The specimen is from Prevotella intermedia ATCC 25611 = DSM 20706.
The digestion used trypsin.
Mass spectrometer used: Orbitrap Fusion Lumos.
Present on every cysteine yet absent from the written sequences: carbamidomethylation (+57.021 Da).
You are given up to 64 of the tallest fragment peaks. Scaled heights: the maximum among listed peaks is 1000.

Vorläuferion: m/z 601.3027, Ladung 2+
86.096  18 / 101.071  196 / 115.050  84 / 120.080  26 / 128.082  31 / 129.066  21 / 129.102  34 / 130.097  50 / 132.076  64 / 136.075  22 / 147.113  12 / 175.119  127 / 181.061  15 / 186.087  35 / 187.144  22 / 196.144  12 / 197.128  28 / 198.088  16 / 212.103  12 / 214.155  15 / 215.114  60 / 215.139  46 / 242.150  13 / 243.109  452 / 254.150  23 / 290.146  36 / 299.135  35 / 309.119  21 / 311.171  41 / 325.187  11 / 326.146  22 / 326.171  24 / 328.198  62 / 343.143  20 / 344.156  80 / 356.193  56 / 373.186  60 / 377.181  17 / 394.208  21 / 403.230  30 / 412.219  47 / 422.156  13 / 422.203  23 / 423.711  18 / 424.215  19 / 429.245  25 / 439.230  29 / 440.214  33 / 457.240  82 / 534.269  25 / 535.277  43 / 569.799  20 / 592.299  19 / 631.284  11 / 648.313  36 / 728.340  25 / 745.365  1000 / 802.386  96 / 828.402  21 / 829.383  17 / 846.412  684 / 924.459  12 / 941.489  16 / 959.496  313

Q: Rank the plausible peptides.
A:
1. GGQITPNMIDR 0.99

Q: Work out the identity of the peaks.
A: y1 at 175.119, y2 at 290.146, y3 at 403.230, y4 at 534.269, y5 at 648.313, y6 at 745.365, y6++ at 373.186, y7 at 846.412, y7++ at 423.711, y8 at 959.496, b2 at 115.050, b3 at 243.109, b4 at 356.193, b5 at 457.240, y5-NH3 at 631.284, y6-NH3 at 728.340, y7-H2O at 828.402, y7-NH3 at 829.383, y8-H2O at 941.489, y9-H2O++ at 535.277, b5-H2O at 439.230, b5-NH3 at 440.214, a3 at 215.114, a4 at 328.198, a5 at 429.245, parent-H2O++ at 592.299, int(GQ) at 186.087, int(IT-CO) at 187.144, int(IT-H2O) at 197.128, int(PN) at 212.103, int(QI-CO) at 214.155, int(IT) at 215.139, int(QI) at 242.150, int(PNM) at 343.143, Imm-L/I at 86.096, Imm-Q at 101.071, y7++ isotope at 424.215